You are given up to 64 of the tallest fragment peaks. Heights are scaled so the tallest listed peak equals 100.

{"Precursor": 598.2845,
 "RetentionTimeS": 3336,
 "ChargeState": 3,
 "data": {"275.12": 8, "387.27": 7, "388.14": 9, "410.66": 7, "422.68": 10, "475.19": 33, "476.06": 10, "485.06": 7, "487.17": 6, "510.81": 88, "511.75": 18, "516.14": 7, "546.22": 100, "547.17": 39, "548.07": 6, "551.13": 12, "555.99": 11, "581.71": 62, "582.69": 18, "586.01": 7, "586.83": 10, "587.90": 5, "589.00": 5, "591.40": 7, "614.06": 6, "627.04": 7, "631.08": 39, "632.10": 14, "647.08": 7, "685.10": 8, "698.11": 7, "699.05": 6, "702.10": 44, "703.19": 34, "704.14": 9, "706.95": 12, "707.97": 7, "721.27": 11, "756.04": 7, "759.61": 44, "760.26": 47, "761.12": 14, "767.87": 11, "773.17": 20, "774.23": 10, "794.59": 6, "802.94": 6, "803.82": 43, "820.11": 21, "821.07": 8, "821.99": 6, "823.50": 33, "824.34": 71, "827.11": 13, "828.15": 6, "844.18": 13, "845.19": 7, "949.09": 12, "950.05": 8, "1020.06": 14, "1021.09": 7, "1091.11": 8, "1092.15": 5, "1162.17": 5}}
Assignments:
y3+ +IQK: 388.14
y4+ +Q: 516.14
y5+ +D: 631.08
y6+ +A: 702.10
y7+ +A: 773.17
y8+ +A: 844.18
y8++: 422.68
y9++ +E: 487.17
y13++: 760.26
b5+: 706.95
b6+ +I: 820.11
b7+ +E: 949.09
b7++: 475.19
b8+ +A: 1020.06
b8++: 510.81
b9+ +A: 1091.11
b9++: 546.22
b10+ +A: 1162.17
b10++: 581.71
b13++ +DQI: 759.61
b14++ +Q: 823.50
y5-NH3+: 614.06
y6-NH3+: 685.10
y5+ iso1: 632.10
b5+ iso1: 707.97
y7+ iso1: 774.23
b6+ iso1: 821.07
y8+ iso1: 845.19
b7+ iso1: 950.05
b8+ iso1: 1021.09
b9+ iso1: 1092.15
ID: LC[Carbamidomethyl]C[Carbamidomethyl]LC[Carbamidomethyl]IEAAADQIQK
Posterior probability: 99%
Lower-ranked matches: none found
Elemental formula: C73H125N21O25S3; Theoretical neutral mass: 1791.8318 Da; Mass error: -0.1 ppm; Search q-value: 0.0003; Neutral mass: 1791.832 Da

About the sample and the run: Proteins were cut into peptides with trypsin. For these spectra the fragmentation method was CID. Fragment m/z values are accurate only to about 0.5.